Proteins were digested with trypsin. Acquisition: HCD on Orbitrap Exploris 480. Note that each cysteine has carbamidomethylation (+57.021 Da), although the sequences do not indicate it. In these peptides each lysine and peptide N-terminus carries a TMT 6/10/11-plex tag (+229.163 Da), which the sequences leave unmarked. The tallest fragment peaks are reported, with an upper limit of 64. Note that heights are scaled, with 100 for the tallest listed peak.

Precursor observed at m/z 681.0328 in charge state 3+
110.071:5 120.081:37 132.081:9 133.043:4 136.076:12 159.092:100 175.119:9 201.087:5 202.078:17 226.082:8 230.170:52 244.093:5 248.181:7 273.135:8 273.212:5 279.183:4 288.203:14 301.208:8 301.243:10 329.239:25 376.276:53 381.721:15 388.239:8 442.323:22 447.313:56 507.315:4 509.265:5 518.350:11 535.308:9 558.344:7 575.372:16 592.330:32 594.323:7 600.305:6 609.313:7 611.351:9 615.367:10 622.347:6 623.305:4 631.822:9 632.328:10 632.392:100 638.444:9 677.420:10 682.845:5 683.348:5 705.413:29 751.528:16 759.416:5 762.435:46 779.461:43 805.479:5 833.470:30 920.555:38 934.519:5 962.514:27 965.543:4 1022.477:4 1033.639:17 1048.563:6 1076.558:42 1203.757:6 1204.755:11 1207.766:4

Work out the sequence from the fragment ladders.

The precursor's neutral mass is 2040.077 Da, given m/z 681.0328 and charge 3+.

Series: y; read from: C-terminus; start: water plus a proton (19.018):
y1 376.276: +357.258 = K(+229.16)
y2 447.313: +71.037 = A
y3 575.372: +128.059 = Q
y4 632.392: +57.020 = G
y5 779.461: +147.069 = F
y6 965.543: +186.082 = W
Step from the final y ion to the whole peptide (MH+): 1075.54 = a stretch of undetermined residues

b ions in order from the N-terminus, measured from a proton (1.007):
b1 301.208: +300.201 = A with the terminal +229.16
b2 388.239: +87.031 = S
b3 535.308: +147.069 = F
b4 592.330: +57.022 = G
b5 705.413: +113.083 = L/I
b6 762.435: +57.022 = G
b7 833.470: +71.035 = A
b8 962.514: +129.044 = E
b9 1076.558: +114.044 = N

Match = ASFGLGAENWFGQAK, mass (calc.) = 2040.083 Da. Caveat: nothing in these steps tells L from I.

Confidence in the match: 0.99
Peak identities: {"120.081": "Imm-F", "159.092": "Imm-W", "201.087": "int. AE", "226.082": "int. EN-H2O", "230.170": "whole tag", "244.093": "int. EN", "273.212": "a1", "301.208": "b1", "376.276": "y1", "381.721": "y5-NH3^2", "388.239": "b2", "447.313": "y2", "507.315": "a3", "535.308": "b3", "558.344": "y3-NH3", "575.372": "y3", "592.330": "b4", "615.367": "y4-NH3", "631.822": "y9-NH3^2", "632.328": "y9-NH3^2 isotope", "632.392": "y4", "677.420": "a5", "705.413": "b5", "762.435": "b6", "779.461": "y5", "805.479": "a7", "833.470": "b7", "934.519": "a8", "962.514": "b8", "965.543": "y6", "1048.563": "a9", "1076.558": "b9"}